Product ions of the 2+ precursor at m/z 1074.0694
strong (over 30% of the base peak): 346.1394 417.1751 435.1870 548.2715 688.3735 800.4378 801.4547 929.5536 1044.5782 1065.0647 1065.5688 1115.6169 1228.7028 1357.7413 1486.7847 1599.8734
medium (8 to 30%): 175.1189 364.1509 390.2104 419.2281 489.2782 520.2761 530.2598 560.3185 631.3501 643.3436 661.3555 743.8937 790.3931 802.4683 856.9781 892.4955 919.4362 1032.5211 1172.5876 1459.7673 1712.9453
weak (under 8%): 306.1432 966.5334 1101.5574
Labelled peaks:
175.1189 → y1
390.2104 → y4
489.2782 → y5
560.3185 → y6
631.3501 → y7
688.3735 → y8
801.4547 → y9
929.5536 → y10
1044.5782 → y11
1115.6169 → y12
1228.7028 → y13
1357.7413 → y14
1486.7847 → y15
743.8937 → y15^2+
1599.8734 → y16
800.4378 → y16^2+
1712.9453 → y17
856.9781 → y17^2+
892.4955 → y18^2+
364.1509 → b3
435.1870 → b4
548.2715 → b5
661.3555 → b6
790.3931 → b7
919.4362 → b8
1032.5211 → b9
1459.7673 → b13
346.1394 → b3-18
417.1751 → b4-18
530.2598 → b5-18
643.3436 → b6-18
520.2761 → a5
1065.0647 → precursor-18^2+
1065.5688 → precursor-17^2+
306.1432 → internal-SFA
419.2281 → internal-SFAI
Proposed peptide: ESFAIIEELADKLGAAVGASR
Confidence: 0.99
Molecular formula: C94H155N25O32
Monoisotopic mass: 2146.1270 Da
Matched intensity: 97%
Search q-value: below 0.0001
Species: Paracoccus denitrificans
Precursor neutral mass: 2146.124 Da

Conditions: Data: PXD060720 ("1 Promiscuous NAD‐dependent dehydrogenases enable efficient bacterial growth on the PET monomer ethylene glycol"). The sample was obtained from Paracoccus denitrificans SD1. Experimental condition: material: cells. Peptides were produced with trypsin as the protease. Fragmentation was carried out by HCD, with Orbitrap Exploris 480 as the instrument.